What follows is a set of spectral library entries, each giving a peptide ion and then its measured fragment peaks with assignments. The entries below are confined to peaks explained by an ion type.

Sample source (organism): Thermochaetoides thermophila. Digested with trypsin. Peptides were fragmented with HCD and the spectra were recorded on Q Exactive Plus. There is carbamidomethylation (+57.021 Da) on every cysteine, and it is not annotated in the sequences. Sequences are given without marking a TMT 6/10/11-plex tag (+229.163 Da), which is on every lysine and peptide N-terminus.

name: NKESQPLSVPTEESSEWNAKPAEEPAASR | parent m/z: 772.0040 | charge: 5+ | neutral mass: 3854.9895
mass;relative abundance;label
1441.837;10;b9
1342.770;5;b8
1208.081;20;y20 2+
1199.573;7;y20-NH3 2+
1199.075;4;y20-H2O 2+
1159.558;11;y19 2+
1109.032;12;y18 2+
1100.033;5;y18-H2O 2+
1044.510;15;y17 2+
1036.007;5;y17-NH3 2+
1028.043;4;b15-NH3 2+
979.991;23;y16 2+
970.982;4;y16-H2O 2+
949.508;6;b13 2+
936.475;22;y15 2+
927.452;99;y9
892.958;19;y14 2+
885.002;8;b12 2+
830.393;5;y8
828.437;46;y13 2+
819.922;4;y13-NH3 2+
811.469;5;b11-H2O 2+
759.360;8;y7
735.398;35;y12 2+
729.425;13;int(WNAK)
726.886;4;y12-NH3 2+
721.423;78;b9 2+
712.418;71;b9-H2O 2+
678.376;22;y11 2+
671.889;100;b8 2+
662.884;97;b8-H2O 2+
642.858;17;y10 2+
630.320;14;y6
628.374;41;b7 2+
571.831;10;b6 2+
544.223;4;int(PTEES)
543.344;15;int(NAK)
523.305;94;b5 2+
514.298;5;b5-H2O 2+
501.277;33;y5
464.228;6;y9 2+
459.276;10;b4 2+
457.192;16;int(PTEE)
450.270;4;b4-H2O 2+
429.302;7;int(AK)
427.184;4;int(PAEE)
415.759;5;b3 2+
328.149;10;int(PTE)
310.139;11;int(PTE-H2O)
298.175;6;int(PLS)
280.165;11;int(PLS-H2O)
259.092;4;int(EE)
241.081;5;int(EE-H2O)
231.097;4;int(TE)
230.170;30;intact tag
199.107;10;int(PT)
181.097;8;int(PT-H2O)
175.119;8;y1
171.113;7;int(PT-CO)
169.097;4;int(PA)
159.091;24;Imm-W
102.055;4;Imm-E
Est. probability: 99%

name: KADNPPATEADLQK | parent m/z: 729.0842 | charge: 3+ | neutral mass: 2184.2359
mass;relative abundance;label
1412.753;17;y11
1395.731;4;y11-NH3
1298.714;25;y10
1201.658;35;y9
1152.676;5;b7
1104.605;15;y8
1033.570;28;y7
1015.566;36;y7-H2O
932.523;22;y6
914.505;7;y6-H2O
905.487;8;b13 2+
887.533;63;b4
870.512;3;b4-NH3
859.539;7;a4
841.460;8;b12 2+
803.481;38;y5
784.917;38;b11 2+
776.408;6;b11-NH3 2+
775.914;4;b11-H2O 2+
773.491;28;b3
732.444;32;y4
727.406;12;b10 2+
723.412;31;precursor-NH3 3+
723.081;21;precursor-H2O 3+
691.884;32;b9 2+
683.378;9;b9-NH3 2+
682.883;9;b9-H2O 2+
649.859;49;y10 2+
627.364;16;b8 2+
618.362;15;b8-H2O 2+
617.417;40;y3
601.332;6;y9 2+
587.425;5;b1
585.247;3;int(PATEAD)
576.841;36;b7 2+
541.324;10;b6 2+
504.333;30;y2
496.238;3;int(PPATE)
492.796;60;b5 2+
487.306;5;y2-NH3
444.270;80;b4 2+
435.756;16;b4-NH3 2+
387.248;100;b3 2+
376.274;29;y1
329.734;4;b2 2+
294.217;3;b1 2+
230.170;24;intact tag
169.097;3;int(PA)
Est. probability: 99%